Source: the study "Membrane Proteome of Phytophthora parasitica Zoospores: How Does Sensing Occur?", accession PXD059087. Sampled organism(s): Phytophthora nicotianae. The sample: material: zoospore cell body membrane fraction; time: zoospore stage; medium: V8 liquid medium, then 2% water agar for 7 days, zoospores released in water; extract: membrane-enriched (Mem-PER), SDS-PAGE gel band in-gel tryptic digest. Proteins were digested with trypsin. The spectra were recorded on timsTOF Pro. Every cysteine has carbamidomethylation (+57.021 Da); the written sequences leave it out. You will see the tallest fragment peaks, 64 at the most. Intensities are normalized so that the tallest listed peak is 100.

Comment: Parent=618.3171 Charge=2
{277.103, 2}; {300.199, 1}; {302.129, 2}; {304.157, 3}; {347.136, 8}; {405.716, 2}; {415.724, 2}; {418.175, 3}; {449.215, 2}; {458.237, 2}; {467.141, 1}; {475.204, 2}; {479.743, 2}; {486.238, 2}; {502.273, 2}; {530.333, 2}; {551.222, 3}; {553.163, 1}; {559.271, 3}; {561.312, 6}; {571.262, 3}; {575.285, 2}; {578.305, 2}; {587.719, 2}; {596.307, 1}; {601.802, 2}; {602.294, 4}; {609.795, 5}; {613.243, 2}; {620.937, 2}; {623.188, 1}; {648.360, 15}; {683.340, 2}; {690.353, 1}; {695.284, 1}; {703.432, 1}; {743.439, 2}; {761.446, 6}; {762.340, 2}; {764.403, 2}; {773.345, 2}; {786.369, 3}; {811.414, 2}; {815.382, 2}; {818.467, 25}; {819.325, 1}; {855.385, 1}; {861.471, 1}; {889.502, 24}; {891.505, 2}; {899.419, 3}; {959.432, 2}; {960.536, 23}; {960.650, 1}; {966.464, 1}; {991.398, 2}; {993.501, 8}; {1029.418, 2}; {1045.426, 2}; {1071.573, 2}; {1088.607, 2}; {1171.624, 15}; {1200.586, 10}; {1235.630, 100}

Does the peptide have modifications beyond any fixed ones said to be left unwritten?
The answer is yes: oxidation on M1.

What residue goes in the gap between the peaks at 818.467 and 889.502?
With a residue mass of 71.037, alanine (A) matches the gap of 71.035.

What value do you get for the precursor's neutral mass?
By the relation M = (m/z − 1.00728) × 2, M is 1234.620 Da.

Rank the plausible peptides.
M[+15.9949]QAAGLSTEAIK
Match confidence: very high

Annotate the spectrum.
b3+ (347.136), b4+ (418.175), b5+ (475.204), b6-NH3+ (571.262), precursor-NH3++ (609.795), y6+ (648.360), y7-H2O+ (743.439), y7+ (761.446), y8+ (818.467), y9+ (889.502), b10-NH3+ (959.432), y10+ (960.536), y11-NH3+ (1071.573), y11+ (1088.607), precursor+ (1235.630)

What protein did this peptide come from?
Uncharacterized protein (L914_17635, W2MGI8), residues 45 to 56 (other genes whose proteins hold it: 3).